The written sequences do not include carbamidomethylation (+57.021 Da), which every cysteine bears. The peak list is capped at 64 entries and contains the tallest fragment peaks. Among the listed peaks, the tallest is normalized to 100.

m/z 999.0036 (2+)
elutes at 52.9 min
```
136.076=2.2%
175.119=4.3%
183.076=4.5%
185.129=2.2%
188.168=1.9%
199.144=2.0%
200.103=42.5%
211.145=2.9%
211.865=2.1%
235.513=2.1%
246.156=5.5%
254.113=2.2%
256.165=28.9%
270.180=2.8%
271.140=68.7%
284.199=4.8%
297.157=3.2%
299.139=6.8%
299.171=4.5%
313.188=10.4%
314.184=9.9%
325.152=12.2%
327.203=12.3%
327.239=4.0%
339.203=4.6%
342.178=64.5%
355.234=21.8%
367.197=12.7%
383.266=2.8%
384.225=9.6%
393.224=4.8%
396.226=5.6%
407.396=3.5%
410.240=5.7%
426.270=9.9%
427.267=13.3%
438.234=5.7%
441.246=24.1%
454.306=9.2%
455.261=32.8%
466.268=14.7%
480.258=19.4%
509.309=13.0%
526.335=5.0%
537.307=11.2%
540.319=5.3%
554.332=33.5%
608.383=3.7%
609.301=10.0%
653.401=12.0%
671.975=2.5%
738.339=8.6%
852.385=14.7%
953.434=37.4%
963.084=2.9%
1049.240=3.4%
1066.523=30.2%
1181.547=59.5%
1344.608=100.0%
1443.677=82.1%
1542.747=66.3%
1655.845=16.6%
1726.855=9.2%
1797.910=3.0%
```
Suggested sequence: AQAAIVVYDITNEESFAR (0.99)
Elemental formula: C88H137N23O30 | Calculated mass: 1995.9902 Da | Cleavages seen: 16 of 17 | Protein: Ras-related protein Rab-5A (RAB5A, P20339) | Species: Homo sapiens | Precursor neutral mass: 1995.993 Da
Interpreted peaks: 136.076 imm. Y, 175.119 y1+, 183.076 b2-NH3+, 185.129 internal AI, 199.144 internal VV, 200.103 b2+, 246.156 y2+, 254.113 b3-NH3+, 256.165 internal AAI, 271.140 b3+, 284.199 internal AIV, 314.184 a4+, 325.152 b4-NH3+, 342.178 b4+, 355.234 internal AAIV, 383.266 internal AIVV, 384.225 internal QAAI, 393.224 y3+, 427.267 a5+, 438.234 b5-NH3+, 455.261 b5+, 480.258 y4+, 526.335 a6+, 537.307 b6-NH3+, 554.332 b6+, 609.301 y5+, 653.401 b7+, 738.339 y6+, 852.385 y7+, 953.434 y8+, 1066.523 y9+, 1181.547 y10+, 1344.608 y11+, 1443.677 y12+, 1542.747 y13+, 1655.845 y14+, 1726.855 y15+, 1797.910 y16+

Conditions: Derived from Homo sapiens. Fragment ions were generated by HCD.